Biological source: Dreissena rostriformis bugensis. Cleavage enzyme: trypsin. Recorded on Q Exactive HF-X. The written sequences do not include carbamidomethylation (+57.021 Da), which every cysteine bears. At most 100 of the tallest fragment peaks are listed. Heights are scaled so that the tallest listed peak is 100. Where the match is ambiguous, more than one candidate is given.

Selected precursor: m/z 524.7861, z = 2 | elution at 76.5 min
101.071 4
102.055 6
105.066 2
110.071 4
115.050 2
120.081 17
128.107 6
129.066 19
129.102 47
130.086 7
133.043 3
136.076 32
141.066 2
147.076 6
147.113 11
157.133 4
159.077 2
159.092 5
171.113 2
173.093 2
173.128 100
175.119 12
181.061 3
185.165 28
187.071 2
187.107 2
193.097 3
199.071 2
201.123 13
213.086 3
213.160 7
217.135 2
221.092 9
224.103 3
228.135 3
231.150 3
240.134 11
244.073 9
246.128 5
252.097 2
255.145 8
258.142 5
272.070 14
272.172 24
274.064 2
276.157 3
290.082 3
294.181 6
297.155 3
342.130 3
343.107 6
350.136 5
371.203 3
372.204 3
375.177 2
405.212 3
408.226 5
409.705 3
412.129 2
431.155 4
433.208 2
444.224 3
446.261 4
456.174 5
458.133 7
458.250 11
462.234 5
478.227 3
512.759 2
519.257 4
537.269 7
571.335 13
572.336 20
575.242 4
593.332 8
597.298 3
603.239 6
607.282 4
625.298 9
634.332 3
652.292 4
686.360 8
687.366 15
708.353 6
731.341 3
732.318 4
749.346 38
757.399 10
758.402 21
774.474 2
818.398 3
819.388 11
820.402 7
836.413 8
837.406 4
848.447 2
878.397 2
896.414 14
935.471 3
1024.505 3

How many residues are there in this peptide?
Number of residues: 9.

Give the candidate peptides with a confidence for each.
* LVQDFGLEK, confident

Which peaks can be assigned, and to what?
101.071 Imm-Q
102.055 Imm-E
120.081 Imm-F
129.102 y1-H2O
130.086 y1-NH3
147.113 y1
185.165 a2
213.160 b2
258.142 y2-H2O
276.157 y2
409.705 y7-H2O++
446.261 y4
593.332 y5
708.353 y6
818.398 y7-H2O
819.388 y7-NH3
836.413 y7
935.471 y8
Looks chimeric with: SIYGEKFPDENFK, 3+, precursor 525.26. Ions: b2 201.123, y2 294.181, y3 408.226, y4 537.269, y5 652.292, y6 749.346, y7 896.414, y8 1024.505